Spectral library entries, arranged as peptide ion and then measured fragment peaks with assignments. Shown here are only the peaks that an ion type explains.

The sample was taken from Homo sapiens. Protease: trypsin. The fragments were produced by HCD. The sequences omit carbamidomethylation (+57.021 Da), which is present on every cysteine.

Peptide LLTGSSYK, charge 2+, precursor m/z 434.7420
129.102 106 y1-18
130.086 54 y1-17
136.075 48 Imm-Y
147.112 86 y1
159.076 25 TG internal
187.144 17 LT-28 internal
199.180 773 a2
215.139 23 LT internal
227.175 177 b2
246.108 13 TGS internal
292.164 20 y2-18
310.175 123 y2
312.652 19 y6-18^2
328.222 11 b3
333.140 22 TGSS internal
369.194 55 y7-18^2
397.207 77 y3
425.736 48 parent-18^2
484.239 60 y4
523.251 17 y5-18
541.259 171 y5
624.297 54 y6-18
642.308 999 y6
737.380 95 y7-18
755.392 212 y7
Match confidence: 0.99

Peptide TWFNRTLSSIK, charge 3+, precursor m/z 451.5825
120.081 552 Imm-F
129.102 285 y1-18
130.086 256 y1-17
147.113 398 y1
159.091 100 Imm-W
260.139 500 a2
260.196 67 y2
288.133 162 b2
347.227 29 y3
434.259 44 y4
459.769 107 y8^2
524.300 50 y9-18^2
533.305 999 y9^2
549.241 35 b4
626.347 184 y10^2
901.497 46 y8-17
Match confidence: 0.99

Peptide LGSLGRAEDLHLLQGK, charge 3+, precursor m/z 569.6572
101.071 101 Imm-Q
110.071 826 Imm-H
129.102 669 y1-18
130.086 232 y1-17
143.118 166 a2
147.113 372 y1
171.113 226 b2
186.123 101 y2-18
201.123 136 SL internal
204.134 288 y2
229.118 126 DL internal
242.150 95 LQ internal
251.150 172 LH internal
258.144 109 b3
314.180 99 y3-18
315.164 130 y3-17
332.193 199 y3
348.213 427 y6^2
404.755 356 y7^2
445.276 292 y4
558.361 469 y5
563.657 116 parent-18^3
563.982 127 parent-17^3
575.304 481 b11^2
631.847 291 b12^2
668.865 196 y12^2
695.417 157 y6
725.407 125 y13^2
768.927 301 y14^2
788.438 143 y15-18^2
788.928 121 y15-17^2
789.427 128 y15-17^2+i
797.438 999 y15^2
899.456 794 b9
1012.541 349 b10
1149.600 96 b11
Match confidence: 0.99

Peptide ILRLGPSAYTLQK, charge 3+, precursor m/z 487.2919
101.071 520 Imm-Q
129.102 943 y1-18
130.086 431 y1-17
136.076 999 Imm-Y
143.118 763 LG-28 internal
147.113 622 y1
171.112 337 LG internal
187.143 217 TL-28 internal
199.180 414 a2
215.139 196 TL internal
227.175 129 b2
242.150 167 LQ internal
257.160 255 y2-18
258.145 494 y2-17
275.171 401 y2
383.276 176 b3
388.254 293 y3
440.298 173 LRLG internal
489.303 673 y4
553.381 749 b5
608.345 114 y11-18^2
617.352 373 y11^2
652.365 538 y5
664.888 152 y12-18^2
665.388 191 y12-18^2+i
673.892 835 y12^2
719.452 157 b7-18
723.403 313 y6
737.463 270 b7
780.506 278 a8
808.502 501 b8
810.431 363 y7
1072.616 140 b10
Match confidence: 0.99